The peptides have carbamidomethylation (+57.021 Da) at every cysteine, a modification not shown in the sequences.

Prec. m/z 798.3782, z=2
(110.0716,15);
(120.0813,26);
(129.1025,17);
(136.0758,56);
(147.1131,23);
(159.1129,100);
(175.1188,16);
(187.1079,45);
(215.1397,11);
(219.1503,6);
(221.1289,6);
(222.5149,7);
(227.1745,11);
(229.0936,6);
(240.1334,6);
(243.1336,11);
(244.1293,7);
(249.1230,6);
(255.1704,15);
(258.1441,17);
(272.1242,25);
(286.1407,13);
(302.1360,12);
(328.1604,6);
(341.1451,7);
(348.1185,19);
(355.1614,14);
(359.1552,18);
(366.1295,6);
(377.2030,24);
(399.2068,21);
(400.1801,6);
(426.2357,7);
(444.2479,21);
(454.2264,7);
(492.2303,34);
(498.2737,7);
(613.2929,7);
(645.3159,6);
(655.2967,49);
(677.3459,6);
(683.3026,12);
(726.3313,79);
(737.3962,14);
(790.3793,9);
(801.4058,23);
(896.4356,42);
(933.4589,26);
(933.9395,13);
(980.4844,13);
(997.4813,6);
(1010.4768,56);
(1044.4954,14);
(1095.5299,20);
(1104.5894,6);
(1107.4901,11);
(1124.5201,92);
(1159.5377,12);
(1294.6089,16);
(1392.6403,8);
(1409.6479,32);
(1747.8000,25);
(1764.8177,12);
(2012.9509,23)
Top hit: SVDGLNNVAAYDTEK (99%)
Elemental formula: C67H106N18O27; Theoretical neutral mass: 1594.7475 Da; Matched intensity: 62%; Cleavages seen: 11 of 14; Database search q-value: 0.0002; Protein: Cellular morphogenesis protein (SMACR_00426, A0A8S8ZSJ4); Residues: 671-685; Residues whose order the peaks leave open: S1-V2, V8-A9, T13-E14
Peak assignments: a2 = 159.1129 | y10 = 1124.5201 | y6 = 726.3313 | immonium Y = 136.0758 | y9 = 1010.4768 | y5 = 655.2967 | b2 = 187.1079 | y8 = 896.4356 | y4 = 492.2303 | y13 = 1409.6479 | internal-VDG = 272.1242 | y3 = 377.2030 | y1 = 147.1131 | b4 = 359.1552 | y1-18 = 129.1025 | y2-18 = 258.1441 | internal-DGL = 286.1407 | b7-17 = 683.3026 | b3 = 302.1360 | y10-17 = 1107.4901 | y13-17 = 1392.6403 | b4-18 = 341.1451 | b5-18 = 454.2264 | internal-NNV = 328.1604 | internal-NN = 229.0936 | internal-DGLN = 400.1801

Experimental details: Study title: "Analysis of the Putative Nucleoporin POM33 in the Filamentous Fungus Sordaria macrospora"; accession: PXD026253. Derived from Sordaria macrospora. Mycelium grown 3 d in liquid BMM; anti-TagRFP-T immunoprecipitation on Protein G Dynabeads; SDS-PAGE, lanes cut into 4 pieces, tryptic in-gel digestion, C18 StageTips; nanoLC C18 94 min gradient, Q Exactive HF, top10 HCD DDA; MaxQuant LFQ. Sample details: material: mycelium; medium: biomalt maize medium (BMM), liquid; time: 3 days growth; extract: anti-TagRFP-T pulldown, in-gel tryptic digest. Proteolysis was carried out with trypsin. The instrument was Q Exactive HF. Fragment peaks have been charge-reduced to 1+ wherever their charge could be determined.